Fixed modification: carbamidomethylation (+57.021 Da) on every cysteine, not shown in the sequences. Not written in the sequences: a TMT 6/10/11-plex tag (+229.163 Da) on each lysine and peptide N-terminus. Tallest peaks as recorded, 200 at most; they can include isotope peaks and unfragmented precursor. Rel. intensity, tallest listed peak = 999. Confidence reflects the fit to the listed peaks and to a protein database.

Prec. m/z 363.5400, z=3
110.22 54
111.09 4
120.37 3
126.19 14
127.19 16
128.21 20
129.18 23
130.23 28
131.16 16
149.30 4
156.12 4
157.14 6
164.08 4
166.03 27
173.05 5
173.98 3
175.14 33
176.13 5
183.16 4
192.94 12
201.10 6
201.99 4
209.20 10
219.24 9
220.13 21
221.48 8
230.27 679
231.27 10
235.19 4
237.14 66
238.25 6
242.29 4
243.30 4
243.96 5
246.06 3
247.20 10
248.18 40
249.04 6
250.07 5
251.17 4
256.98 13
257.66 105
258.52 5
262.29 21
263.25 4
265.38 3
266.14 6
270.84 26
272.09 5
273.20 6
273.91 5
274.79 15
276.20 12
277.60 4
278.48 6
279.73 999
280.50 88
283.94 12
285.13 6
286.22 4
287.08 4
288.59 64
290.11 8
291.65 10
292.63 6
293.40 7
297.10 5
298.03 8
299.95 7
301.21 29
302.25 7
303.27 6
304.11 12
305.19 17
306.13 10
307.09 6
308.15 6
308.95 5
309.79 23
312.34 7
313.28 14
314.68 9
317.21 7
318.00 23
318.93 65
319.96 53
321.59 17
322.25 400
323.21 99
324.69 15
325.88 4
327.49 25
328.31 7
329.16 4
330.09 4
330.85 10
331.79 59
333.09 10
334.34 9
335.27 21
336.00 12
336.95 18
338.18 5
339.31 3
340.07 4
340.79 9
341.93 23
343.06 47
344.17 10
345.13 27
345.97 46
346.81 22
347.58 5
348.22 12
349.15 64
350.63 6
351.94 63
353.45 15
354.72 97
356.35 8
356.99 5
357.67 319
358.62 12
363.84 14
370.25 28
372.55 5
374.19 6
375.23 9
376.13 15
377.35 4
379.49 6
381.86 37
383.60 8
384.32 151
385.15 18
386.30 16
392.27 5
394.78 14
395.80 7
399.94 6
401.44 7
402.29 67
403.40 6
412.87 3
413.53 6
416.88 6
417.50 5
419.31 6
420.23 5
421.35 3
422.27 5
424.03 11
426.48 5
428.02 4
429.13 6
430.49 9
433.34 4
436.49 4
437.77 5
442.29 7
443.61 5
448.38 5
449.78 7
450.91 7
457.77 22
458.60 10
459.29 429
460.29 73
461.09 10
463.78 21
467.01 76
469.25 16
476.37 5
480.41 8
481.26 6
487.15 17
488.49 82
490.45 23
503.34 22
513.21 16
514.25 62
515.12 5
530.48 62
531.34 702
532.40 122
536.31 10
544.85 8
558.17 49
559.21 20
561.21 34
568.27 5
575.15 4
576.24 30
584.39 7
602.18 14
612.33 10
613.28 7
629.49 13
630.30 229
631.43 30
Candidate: ATEVHFR
Estimated probability: 99%
Other contenders: -
Modifications: only the fixed ones
Chemical formula: C46[13C]4H78N13[15N]O13
Calculated monoisotopic mass: 1087.5977 Da
Share of listed intensity explained: 59%
Backbone bonds with an ion: 6 of 6
Protein: Bone morphogenetic protein 7 (BMP7, P18075)
Protein positions: 283-289
Protein's organism: Homo sapiens
Order taken from the database: none
Assignments: 279.73 -> y(4)^2+; 531.34 -> b(3); 230.27 -> y(3)^2+ or y(5)^3+; 459.29 -> y(3); 322.25 -> y(2); 357.67 -> precursor-H2O^3+; 630.30 -> b(4); 384.32 -> b(2)-H2O or b(5)^2+; 532.40 -> b(3) isotope; 460.29 -> y(3) isotope; 402.29 -> b(2); 175.14 -> y(1); 631.43 -> b(4) isotope; 301.21 -> b(1); 457.77 -> b(6)^2+; 503.34 -> a(3); 403.40 -> b(2) isotope

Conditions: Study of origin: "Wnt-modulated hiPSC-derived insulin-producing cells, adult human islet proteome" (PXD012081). The sample was prepared from Homo sapiens. Recorded for this sample: run type: fraction series; material: hiPSC-derived pancreatic endocrine cells and adult pancreatic islets (mixed in TMT pool); extract: basic pH reversed-phase peptide fraction. enzyme=trypsin. MS2 spectra: CID, acquired on Orbitrap Fusion. Fragment tolerance: 0.5 m/z.